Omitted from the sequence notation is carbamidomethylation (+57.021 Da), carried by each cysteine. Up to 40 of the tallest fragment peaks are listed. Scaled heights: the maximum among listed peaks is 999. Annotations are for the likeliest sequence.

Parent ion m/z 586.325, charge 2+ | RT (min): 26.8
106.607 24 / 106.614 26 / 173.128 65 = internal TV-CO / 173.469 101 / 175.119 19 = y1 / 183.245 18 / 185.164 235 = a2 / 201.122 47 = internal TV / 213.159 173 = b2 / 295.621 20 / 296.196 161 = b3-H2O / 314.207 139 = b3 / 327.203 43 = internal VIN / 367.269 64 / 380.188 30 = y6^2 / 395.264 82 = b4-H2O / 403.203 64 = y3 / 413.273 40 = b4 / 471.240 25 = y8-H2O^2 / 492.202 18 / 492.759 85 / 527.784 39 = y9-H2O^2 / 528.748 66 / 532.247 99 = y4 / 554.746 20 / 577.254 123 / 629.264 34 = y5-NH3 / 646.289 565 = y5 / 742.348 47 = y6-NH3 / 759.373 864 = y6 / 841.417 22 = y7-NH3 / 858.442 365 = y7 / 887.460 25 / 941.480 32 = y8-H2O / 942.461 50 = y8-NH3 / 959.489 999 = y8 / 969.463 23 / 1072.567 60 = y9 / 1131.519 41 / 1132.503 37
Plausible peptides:
1. VLTVINENNR	99%
Theoretical neutral mass: 1170.6357 Da | Matched intensity: 86% | Cleavages seen: 8 of 9 | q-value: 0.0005 | Protein match: 60S ribosomal protein L35 (rpl35, B6JWH3) | Neutral mass: 1170.635 Da

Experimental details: The material is from Schizosaccharomyces japonicus. Protease for the digest: trypsin. The spectra come from Orbitrap Fusion, and fragmentation was by HCD.